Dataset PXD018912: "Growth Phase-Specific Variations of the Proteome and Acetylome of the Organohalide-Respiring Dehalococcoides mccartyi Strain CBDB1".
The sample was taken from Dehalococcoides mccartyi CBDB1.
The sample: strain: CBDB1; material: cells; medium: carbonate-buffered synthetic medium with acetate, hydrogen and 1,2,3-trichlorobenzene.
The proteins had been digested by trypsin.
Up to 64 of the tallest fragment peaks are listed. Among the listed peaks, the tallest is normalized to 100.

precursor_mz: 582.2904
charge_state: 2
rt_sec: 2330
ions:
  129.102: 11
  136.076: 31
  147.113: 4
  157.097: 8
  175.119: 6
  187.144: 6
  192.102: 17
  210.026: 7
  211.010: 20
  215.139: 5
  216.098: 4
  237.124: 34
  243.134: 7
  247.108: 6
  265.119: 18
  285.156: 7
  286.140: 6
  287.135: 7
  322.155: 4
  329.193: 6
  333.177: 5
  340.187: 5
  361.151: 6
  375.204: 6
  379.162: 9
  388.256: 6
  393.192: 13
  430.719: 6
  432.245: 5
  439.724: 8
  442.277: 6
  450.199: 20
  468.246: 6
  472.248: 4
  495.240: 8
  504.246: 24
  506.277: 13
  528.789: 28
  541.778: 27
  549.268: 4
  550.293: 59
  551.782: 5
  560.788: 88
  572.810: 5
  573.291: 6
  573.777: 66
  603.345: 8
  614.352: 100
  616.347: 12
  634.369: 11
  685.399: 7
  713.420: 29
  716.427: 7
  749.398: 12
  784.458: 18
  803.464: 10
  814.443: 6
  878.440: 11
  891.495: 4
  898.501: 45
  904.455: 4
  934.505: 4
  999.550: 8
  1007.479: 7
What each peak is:
| m/z | ion |
|---|---|
| 175.119 | y_1 |
| 322.155 | y_2 |
| 393.192 | y_3 |
| 506.277 | y_4 |
| 634.369 | y_5 |
| 749.398 | y_6 |
| 375.204 | y_6++ |
| 878.440 | y_7 |
| 439.724 | y_7++ |
| 1007.479 | y_8 |
| 504.246 | y_8++ |
| 157.097 | b_1 |
| 286.140 | b_2 |
| 329.193 | y_3-CH4SO |
| 442.277 | y_4-CH4SO |
| 685.399 | y_6-CH4SO |
| 814.443 | y_7-CH4SO |
| 430.719 | y_7-H2O++ |
| 472.248 | y_8-CH4SO++ |
| 129.102 | a_1 |
| 550.293 | prec-CH4SO++ |
| 573.291 | prec-H2O++ |
| 573.777 | prec-NH3++ |
Hits:
  (carb)-LEEDKIAM(ox)R	0.90
Elemental formula: C47H82N14O18S
Calculated monoisotopic mass: 1162.5652 Da
Bond coverage: 8 of 8
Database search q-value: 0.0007
Precursor neutral mass: 1162.566 Da
Residues the ladder does not order: none